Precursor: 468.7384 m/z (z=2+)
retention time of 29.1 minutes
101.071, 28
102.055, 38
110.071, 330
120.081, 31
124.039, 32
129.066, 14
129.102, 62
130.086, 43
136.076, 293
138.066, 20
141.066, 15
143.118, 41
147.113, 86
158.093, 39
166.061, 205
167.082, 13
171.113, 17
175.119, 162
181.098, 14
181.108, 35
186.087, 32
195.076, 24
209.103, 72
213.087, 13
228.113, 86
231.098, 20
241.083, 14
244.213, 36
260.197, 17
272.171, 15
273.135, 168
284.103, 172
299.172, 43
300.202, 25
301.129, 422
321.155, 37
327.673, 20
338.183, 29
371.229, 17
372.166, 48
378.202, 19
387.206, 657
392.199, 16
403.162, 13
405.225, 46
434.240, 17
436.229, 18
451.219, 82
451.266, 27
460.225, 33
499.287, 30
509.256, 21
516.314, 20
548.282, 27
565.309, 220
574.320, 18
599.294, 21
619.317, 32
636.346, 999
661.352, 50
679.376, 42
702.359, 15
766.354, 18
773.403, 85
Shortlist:
1. YHANLYR (near certain)
Modifications: none; Calculated mass: 935.4613 Da; Precursor mass error: +1.0 ppm; Explained intensity: 72%; Residues whose order the peaks leave open: none
Explained peaks: imm. H 110.071, imm. Y 136.076, y1-NH3 158.093, y1 175.119, internal-HA-CO 181.108, internal-AN 186.087, internal-HA 209.103, a2 273.135, internal-ANL 299.172, b2 301.129, y2-NH3 321.155, y2 338.183, b3 372.166, y6++ 387.206, y3-NH3 434.240, internal-HANL 436.229, y3 451.266, p-NH3++ 460.225, y4-NH3 548.282, y4 565.309, b5 599.294, y5-NH3 619.317, y5 636.346, y6 773.403

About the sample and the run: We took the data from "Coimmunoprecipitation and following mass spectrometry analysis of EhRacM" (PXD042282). Sample: Entamoeba histolytica HM-1:IMSS. Experimental condition: strain: HM-1:IMSS; material: trophozoites; genotype: empty vector (pEhEx-HA mock); treatment: DSP crosslinking; medium: BIS medium; extract: anti-HA co-immunoprecipitation eluate. For digestion, trypsin was used. The measurements were made on Orbitrap Fusion Lumos.